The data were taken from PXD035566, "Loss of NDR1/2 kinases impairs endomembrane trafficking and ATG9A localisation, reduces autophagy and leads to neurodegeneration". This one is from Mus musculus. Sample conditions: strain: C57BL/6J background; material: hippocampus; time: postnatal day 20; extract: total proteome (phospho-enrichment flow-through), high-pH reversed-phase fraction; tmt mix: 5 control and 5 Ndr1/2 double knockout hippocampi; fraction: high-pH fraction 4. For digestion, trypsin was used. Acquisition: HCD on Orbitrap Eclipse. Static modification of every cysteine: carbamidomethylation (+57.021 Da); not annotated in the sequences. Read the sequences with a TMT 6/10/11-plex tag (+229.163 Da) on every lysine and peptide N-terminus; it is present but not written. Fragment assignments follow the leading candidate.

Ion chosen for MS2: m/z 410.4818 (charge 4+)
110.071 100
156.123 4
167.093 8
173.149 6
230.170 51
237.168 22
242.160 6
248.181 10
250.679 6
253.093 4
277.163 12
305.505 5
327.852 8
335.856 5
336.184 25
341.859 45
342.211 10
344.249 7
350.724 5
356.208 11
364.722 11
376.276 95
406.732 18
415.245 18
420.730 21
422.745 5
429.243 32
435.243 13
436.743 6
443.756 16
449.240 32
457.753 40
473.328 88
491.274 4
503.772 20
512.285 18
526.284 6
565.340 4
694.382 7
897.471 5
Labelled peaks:
110.07,H immonium
230.17,intact tag
237.17,y(2)^2+
253.09,internal HD
305.51,b(6)^3+
356.21,b(4)-NH3^2+
364.72,b(4)^2+
376.28,y(1)
420.73,b(5)-NH3^2+
429.24,b(5)^2+
449.24,b(6)-NH3^2+
457.75,b(6)^2+
473.33,y(2)
526.28,b(7)^2+
897.47,b(6)-NH3
Sequences that fit:
#1 RRGEEGHDPK, 0.99
Theoretical neutral mass: 1637.9003 Da
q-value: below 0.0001
Source protein: Heterogeneous nuclear ribonucleoprotein A3 (Hnrnpa3, Q8BG05)
Observed mass: 1637.898 Da
Residues whose order the peaks leave open: R1-E4